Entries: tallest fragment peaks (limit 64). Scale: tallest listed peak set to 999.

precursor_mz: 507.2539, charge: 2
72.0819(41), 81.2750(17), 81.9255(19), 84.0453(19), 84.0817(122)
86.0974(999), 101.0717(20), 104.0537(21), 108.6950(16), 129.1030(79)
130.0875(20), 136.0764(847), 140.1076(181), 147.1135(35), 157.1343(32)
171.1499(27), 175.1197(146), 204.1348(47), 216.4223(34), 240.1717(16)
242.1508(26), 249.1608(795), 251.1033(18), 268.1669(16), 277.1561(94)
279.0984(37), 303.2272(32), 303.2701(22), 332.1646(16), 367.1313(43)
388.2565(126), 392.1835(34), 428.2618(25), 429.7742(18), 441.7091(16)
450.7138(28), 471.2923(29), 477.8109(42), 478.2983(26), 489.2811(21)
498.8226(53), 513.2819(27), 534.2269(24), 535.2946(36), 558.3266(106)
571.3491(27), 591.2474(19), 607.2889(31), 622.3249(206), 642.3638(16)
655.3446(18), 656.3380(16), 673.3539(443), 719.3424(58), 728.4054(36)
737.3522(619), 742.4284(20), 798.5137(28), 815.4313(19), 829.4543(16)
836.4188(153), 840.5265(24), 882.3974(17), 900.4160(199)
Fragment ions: y1 +K 147.11; y2 +G 204.13; y3 +K[Propionyl] 388.26; y4 +M[Oxidation] 535.29; y5 +S 622.32; y6 +D 737.35; y7 +Y 900.42; y7²⁺ 450.71; b2 +LY 277.16; b3 +D 392.18; y1-H2O 129.10; y1-NH3 130.09; y4-CH4SO 471.29; y5-CH4SO 558.33; y6-CH4SO 673.35; y6-H2O 719.34; y7-CH4SO 836.42; y7-H2O²⁺ 441.71; a2 249.16; internal-K[Propionyl]G 242.15; internal-YD-CO 251.10; internal-YD 279.10; internal-M[Oxidation]K[Propionyl] 332.16; internal-DSM[Oxidation]K[Propionyl] 534.23; imm(K-NH3) 84.08; imm(L/I) 86.10; imm(M) 104.05; imm(Y) 136.08
Suggested sequence: LYDSM[Oxidation]K[Propionyl]GK - probable, 90%
PTMs: oxidation on M5 and propionylation on K6; Monoisotopic mass: 1012.4899 Da; Precursor error: +3.3 ppm; Share of listed intensity explained: 82%; Backbone bonds with an ion: 7 of 7; Observed mass: 1012.493 Da; Order not fixed by the main ion series: none

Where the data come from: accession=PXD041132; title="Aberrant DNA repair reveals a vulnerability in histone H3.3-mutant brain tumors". Sample origin: Homo sapiens. Conditions of this sample: strain: U2OS; material: cells (histone gel bands from total extract). Digestion protease: trypsin. Peptides were fragmented with HCD and the spectra were recorded on Q Exactive HF.